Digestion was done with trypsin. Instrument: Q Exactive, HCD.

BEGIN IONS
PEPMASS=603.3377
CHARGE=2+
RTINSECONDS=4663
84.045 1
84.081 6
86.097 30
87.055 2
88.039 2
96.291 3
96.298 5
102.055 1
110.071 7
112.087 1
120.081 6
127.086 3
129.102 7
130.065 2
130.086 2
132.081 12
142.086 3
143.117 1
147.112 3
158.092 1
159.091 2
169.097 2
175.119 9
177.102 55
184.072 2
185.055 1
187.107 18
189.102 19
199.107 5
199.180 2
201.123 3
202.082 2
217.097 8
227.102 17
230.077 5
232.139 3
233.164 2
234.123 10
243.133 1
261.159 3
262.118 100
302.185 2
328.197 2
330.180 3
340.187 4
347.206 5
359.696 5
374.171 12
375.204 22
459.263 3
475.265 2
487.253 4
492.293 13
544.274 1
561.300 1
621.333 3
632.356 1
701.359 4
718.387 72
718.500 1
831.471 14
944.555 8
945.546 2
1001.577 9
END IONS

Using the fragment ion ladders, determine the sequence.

Precursor m/z 603.3377, charge 2+, neutral mass 1204.661 Da.

y ladder (C-terminus first), start = water + proton (19.018):
y1 175.119: +156.101 = R
y2 232.139: +57.020 = G
y4 492.293: +260.154 = a gap that could be F + L/I
y5 621.333: +129.040 = E
y6 718.387: +97.054 = P
y7 831.471: +113.084 = L/I
y8 944.555: +113.084 = L/I
y9 1001.577: +57.022 = G
Remaining mass between the last y ion and MH+: 204.09 = F with the terminal +57.02

Stepping through the b ions from the N-terminus, beginning from a proton (1.007):
b2 262.118: +261.111 = a gap that could be F + N
b3 375.204: +113.086 = L/I

The steps fix (+57.02)-FGLLPE[260.154]GR, where a mass stands for residues that they leave open. L is written for L/I.

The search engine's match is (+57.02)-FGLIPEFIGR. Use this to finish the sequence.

FI accounts for the 260.154 gap (calc. 260.152).
Peptide mass: 1204.660 Da (calculated).

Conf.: 0.90
Ions assigned: 262.118 is b2+; 718.387 is y6+; 177.102 is a1+; 86.097 is immonium L/I; 375.204 is b3+; 227.102 is internal PE; 831.471 is y7+; 492.293 is y4+; 374.171 is internal PEF; 234.123 is a2+; 175.119 is y1+; 1001.577 is y9+; 944.555 is y8+; 120.081 is immonium F; 199.107 is internal PE-CO; 347.206 is a3+; 359.696 is y6++; 701.359 is y6-NH3+; 340.187 is internal IPE; 487.253 is internal IPEF; 621.333 is y5+; 232.139 is y2+; 261.159 is internal FI; 475.265 is y4-NH3+; 233.164 is internal FI-CO; 328.197 is y3-NH3+; 84.045 is immonium E-H2O; 158.092 is y1-NH3+; 544.274 is internal PEFIG; 112.087 is immonium R-NH3; 102.055 is immonium E